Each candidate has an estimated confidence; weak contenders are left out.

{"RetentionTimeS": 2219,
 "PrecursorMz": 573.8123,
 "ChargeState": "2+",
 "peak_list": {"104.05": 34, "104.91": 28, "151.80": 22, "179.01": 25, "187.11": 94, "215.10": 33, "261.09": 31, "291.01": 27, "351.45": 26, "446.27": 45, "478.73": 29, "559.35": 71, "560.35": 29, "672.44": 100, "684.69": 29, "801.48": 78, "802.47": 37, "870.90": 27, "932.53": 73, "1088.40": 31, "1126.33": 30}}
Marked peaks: 446.27 (y4), 559.35 (y5), 672.44 (y6), 801.48 (y7), 932.53 (y8), 215.10 (b2), 187.11 (a2), 261.09 (int ME), 104.05 (immonium M)
Assignment: DVMEILTAVR
Reliability: 99%
Other contenders: none in contention
Modifications: none | Theoretical neutral mass: 1145.6114 Da | Mass error: -1.2 ppm | Cleavages seen: 5 of 9 | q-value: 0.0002 | Species: Eubacterium maltosivorans | Order not shown by the fragments: D1-V2, T7-R10

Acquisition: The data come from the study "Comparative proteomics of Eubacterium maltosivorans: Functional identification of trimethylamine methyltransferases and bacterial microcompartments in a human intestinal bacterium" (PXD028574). Organism(s): Eubacterium maltosivorans. Conditions of this sample: material: cells; medium: basal medium with 2.5 g/L peptone and 2.5 g/L yeast extract; time: late exponential phase. Proteins were cut into peptides with trypsin. Setup: Orbitrap Exploris 480, HCD.